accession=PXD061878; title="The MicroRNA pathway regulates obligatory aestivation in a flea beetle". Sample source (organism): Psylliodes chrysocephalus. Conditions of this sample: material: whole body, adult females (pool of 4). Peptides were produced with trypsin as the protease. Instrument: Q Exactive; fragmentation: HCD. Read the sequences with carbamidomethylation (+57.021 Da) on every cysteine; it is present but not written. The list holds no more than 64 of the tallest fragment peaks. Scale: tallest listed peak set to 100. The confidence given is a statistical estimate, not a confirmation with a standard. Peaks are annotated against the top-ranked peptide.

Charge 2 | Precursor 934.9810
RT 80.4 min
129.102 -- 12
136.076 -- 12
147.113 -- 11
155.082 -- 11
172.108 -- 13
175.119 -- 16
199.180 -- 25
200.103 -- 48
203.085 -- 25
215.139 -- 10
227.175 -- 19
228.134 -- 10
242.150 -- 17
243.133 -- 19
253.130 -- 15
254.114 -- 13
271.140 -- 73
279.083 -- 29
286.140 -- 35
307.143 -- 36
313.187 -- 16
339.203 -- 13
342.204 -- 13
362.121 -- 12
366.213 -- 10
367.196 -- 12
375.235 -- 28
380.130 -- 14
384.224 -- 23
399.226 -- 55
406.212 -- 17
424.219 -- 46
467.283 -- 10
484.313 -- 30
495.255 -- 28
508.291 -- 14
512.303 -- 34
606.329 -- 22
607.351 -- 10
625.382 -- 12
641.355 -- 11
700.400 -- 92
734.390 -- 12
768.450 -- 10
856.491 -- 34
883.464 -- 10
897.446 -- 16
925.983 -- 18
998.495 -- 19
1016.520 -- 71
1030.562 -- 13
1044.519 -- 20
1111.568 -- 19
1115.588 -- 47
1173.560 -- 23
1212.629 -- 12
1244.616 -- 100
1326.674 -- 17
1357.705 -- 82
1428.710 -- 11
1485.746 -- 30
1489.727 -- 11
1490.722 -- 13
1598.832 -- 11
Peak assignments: 129.102: y1-H2O | 136.076: Imm-Y | 147.113: y1 | 172.108: a2 | 200.103: b2 | 242.150: int(ALG) | 253.130: b3-H2O | 254.114: b3-NH3 | 271.140: b3 | 307.143: y2 | 313.187: int(AALG) | 366.213: b4-H2O | 367.196: b4-NH3 | 384.224: b4 | 406.212: y3 | 424.219: b5-NH3 | 495.255: b6-NH3 | 606.329: y5 | 607.351: b7-H2O | 734.390: y6 | 897.446: y7 | 925.983: precursor-H2O 2+ | 1044.519: y8 | 1173.560: y9 | 1428.710: y12 | 1485.746: y13 | 1598.832: y14
Call: QAALGAIAEFYQSLVCK - secure, 99%
Mass error: -1.5 ppm | Bond coverage: 12 of 16 | From protein: BRO1 domain-containing protein (PSYICH_LOCUS7960, A0A9P0CPY3) | Protein positions: 85-101 | Species: Psylliodes chrysocephalus